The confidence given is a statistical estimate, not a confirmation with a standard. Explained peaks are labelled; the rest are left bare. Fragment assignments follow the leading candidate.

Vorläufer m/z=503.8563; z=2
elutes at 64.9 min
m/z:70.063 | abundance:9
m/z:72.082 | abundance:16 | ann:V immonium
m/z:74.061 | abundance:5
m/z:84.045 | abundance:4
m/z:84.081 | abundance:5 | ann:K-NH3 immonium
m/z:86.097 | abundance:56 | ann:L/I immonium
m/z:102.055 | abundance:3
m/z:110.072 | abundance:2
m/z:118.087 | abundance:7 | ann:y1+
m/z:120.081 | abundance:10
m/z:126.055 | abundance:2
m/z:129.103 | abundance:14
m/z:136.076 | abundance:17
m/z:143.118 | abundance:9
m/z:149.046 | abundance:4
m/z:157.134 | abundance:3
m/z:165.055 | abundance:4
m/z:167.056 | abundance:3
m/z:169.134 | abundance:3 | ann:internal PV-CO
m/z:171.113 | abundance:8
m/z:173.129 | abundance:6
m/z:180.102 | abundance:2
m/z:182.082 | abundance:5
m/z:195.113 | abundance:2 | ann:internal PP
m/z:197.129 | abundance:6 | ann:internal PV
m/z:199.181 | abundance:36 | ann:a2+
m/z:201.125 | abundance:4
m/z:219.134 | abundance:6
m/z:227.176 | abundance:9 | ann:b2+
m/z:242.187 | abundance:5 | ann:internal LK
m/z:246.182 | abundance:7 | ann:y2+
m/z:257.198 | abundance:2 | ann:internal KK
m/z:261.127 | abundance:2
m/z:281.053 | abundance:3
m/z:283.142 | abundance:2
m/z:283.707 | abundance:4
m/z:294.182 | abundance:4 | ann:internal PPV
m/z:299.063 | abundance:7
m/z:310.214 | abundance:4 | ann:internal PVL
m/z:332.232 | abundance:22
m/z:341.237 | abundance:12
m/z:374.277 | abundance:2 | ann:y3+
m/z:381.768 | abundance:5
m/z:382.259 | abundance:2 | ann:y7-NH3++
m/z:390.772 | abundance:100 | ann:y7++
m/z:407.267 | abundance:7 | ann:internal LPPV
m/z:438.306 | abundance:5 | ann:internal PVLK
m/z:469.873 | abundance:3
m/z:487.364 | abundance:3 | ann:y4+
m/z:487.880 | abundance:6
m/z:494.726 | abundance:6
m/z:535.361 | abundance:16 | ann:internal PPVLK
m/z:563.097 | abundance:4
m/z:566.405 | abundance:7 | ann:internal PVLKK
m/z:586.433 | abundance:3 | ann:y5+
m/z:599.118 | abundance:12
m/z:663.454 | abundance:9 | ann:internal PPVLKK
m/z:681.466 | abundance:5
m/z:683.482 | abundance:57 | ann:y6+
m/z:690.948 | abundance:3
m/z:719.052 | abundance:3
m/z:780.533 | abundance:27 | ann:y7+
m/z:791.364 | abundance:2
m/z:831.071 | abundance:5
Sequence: LLPPVLKKV
Assignment confidence: near certain
Other possibilities: -
Modified residues: none; Precursor error: +3.0 ppm; Protein's organism: Homo sapiens; Precursor neutral mass: 1005.698 Da

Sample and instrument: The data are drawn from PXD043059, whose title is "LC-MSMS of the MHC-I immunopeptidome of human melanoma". The sample derives from Homo sapiens. The sample: extract: MHC class I immunoprecipitated peptides. No protease digestion was performed before the peptides were measured. Instrument used: orbitrap.